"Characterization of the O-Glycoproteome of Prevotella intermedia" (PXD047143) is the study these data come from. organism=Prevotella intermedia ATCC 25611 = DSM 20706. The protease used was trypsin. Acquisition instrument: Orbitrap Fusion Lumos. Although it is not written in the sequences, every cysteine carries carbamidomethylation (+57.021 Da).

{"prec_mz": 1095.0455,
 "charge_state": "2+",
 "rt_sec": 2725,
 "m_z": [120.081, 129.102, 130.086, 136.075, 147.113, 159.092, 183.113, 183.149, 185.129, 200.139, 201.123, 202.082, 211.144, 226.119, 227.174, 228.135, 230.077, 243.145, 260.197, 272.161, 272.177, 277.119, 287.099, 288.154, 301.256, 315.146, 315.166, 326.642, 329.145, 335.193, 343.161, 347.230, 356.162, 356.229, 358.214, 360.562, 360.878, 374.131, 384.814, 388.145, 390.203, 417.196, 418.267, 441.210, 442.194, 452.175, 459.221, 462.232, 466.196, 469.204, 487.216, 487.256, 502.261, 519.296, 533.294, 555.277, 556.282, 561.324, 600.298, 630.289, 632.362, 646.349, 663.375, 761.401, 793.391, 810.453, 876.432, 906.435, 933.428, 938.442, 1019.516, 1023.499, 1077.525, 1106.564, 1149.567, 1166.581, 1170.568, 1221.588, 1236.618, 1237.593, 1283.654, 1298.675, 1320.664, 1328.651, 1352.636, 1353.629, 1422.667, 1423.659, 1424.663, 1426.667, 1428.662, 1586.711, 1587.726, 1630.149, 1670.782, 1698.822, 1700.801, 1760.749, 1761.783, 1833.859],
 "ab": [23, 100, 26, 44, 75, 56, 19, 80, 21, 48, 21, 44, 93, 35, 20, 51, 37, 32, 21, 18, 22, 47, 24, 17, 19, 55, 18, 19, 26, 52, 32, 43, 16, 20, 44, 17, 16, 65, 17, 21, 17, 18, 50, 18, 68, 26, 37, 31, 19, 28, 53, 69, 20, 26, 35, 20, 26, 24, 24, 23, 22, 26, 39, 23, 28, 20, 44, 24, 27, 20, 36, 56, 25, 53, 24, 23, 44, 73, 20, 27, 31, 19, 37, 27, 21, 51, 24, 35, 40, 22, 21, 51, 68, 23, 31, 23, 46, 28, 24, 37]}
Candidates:
#1 KNLYGTNDLFFDEVDASIK	99%
Intensity explained: 30%
Bonds covered: 14 of 18
Measured neutral mass: 2188.076 Da
Termini: one end was not made by the enzyme
Order taken from the database: K1-N2, G5-D8
Ion assignments: 120.08 [imm(F)]; 129.10 [y(1)-18]; 130.09 [y(1)-17]; 136.08 [imm(Y)]; 147.11 [y(1)]; 226.12 [b(2)-17]; 243.15 [b(2)]; 260.20 [y(2)]; 272.16 [int(ASI)]; 343.16 [int(NDL)]; 347.23 [y(3)]; 356.23 [b(3)]; 388.15 [int(GTND)]; 418.27 [y(4)]; 502.26 [b(4)-17]; 519.30 [b(4)]; 533.29 [y(5)]; 632.36 [y(6)]; 761.40 [y(7)]; 876.43 [y(8)]; 906.44 [b(8)]; 1019.52 [b(9)]; 1023.50 [y(9)]; 1149.57 [b(10)-17]; 1166.58 [b(10)]; 1170.57 [y(10)]; 1283.65 [y(11)]; 1670.78 [y(15)]; 1833.86 [y(16)]